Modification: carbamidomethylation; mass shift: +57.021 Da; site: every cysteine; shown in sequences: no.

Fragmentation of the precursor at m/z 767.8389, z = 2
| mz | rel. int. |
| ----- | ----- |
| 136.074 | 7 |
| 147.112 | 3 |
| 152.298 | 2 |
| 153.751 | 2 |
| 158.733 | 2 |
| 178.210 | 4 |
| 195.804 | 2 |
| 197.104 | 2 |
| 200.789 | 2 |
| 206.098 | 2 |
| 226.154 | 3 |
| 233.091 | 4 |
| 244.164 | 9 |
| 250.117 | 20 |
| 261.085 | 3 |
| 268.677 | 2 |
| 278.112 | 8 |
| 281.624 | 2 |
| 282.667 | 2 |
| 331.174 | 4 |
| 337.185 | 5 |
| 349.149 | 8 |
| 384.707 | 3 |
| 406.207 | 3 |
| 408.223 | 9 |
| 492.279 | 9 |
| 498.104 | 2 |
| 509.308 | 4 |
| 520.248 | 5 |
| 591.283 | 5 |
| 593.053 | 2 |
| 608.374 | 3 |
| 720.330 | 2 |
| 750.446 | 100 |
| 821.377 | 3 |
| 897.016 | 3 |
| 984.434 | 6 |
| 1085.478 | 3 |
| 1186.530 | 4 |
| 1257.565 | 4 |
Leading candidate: NYATTYTEANGW(+15.99)K (75%)
Precursor neutral mass: 1533.663 Da
Fragment ions:
136.074: immonium Y
147.112: y1
250.117: a2
261.085: b2-NH3
278.112: b2
331.174: y2-H2O
349.149: b3
406.207: y3
520.248: y4
591.283: y5
720.330: y6
821.377: y7
984.434: y8
1085.478: y9
1186.530: y10
1257.565: y11

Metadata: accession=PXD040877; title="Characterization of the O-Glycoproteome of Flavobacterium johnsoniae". Taxon: Flavobacterium johnsoniae UW101. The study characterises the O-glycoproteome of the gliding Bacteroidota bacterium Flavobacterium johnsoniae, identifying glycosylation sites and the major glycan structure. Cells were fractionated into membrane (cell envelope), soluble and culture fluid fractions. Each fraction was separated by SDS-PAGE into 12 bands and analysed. Recorded for this sample: strain: UW101; material: soluble fraction; extract: SDS-PAGE gel bands, trypsin digest. The protease used was trypsin. Which instrument? Orbitrap Fusion Lumos.